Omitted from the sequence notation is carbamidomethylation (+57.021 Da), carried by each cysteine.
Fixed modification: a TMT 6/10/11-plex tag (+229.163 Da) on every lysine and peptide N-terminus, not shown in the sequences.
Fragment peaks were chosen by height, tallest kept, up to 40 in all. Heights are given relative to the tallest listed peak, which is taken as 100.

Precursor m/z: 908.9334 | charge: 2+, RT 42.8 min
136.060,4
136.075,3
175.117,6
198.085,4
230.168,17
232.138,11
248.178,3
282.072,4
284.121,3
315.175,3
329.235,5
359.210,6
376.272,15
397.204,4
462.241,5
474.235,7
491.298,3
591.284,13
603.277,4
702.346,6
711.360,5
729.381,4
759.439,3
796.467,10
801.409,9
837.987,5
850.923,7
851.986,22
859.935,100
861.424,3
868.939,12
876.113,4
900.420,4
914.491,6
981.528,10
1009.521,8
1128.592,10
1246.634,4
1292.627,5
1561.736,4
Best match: EDEVVIVDEFT[Phospho]GR
Confidence: 99%
Mass error: +1.5 ppm; Matched intensity: 57%; Cleavages seen: 9 of 12; From protein: Protein translocase subunit SecA (secA, Q97F94); Residues: 310-322; Observed mass: 1815.852 Da; Stretches of unproven order: V7-D8, E9-T11
What each peak is:
m/z 175.117: y1+
m/z 232.138: y2+
m/z 359.210: b1+
m/z 474.235: b2+
m/z 603.277: b3+
m/z 702.346: b4+
m/z 801.409: b5+
m/z 914.491: b6+
m/z 1128.592: b8+
m/z 315.175: y3-H3PO4+
m/z 462.241: y4-H3PO4+
m/z 591.284: y5-H3PO4+
m/z 859.935: prec-H3PO4++
m/z 900.420: prec-NH3++
m/z 230.168: whole tag

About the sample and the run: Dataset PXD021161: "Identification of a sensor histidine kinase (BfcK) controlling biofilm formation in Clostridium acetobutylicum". The sample originates from Clostridium acetobutylicum. Experimental condition: medium: P2 fermentation medium. Protein digestion was performed with trypsin. Setup: Q Exactive, HCD.